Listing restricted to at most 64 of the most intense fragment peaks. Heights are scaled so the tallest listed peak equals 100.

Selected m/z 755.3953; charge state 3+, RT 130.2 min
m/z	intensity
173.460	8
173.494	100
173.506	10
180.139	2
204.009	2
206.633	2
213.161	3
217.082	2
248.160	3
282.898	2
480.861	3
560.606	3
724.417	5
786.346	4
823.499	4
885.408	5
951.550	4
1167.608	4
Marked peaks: y2 +TK (248.160), y6 (724.417), y7 +V (823.499), y8 +Q (951.550), y10 +SE (1167.608), b2 +LV (213.161)
Suggested sequence: LVPDM[Oxidation]TPEVVSEQVISYLTK (prob. 0.90)
Intensity explained: 13% | Measured neutral mass: 2263.164 Da | Order taken from the database: L1-V2, P3-V10, S11-E12, I15-L18, T19-K20

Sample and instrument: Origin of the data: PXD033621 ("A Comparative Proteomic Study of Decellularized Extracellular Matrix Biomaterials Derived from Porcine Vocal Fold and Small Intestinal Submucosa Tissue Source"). The origin of the sample is Sus scrofa. Recorded for this sample: material: small intestinal submucosa; treatment: decellularized (commercial). Protease used: trypsin. Run on Orbitrap Fusion.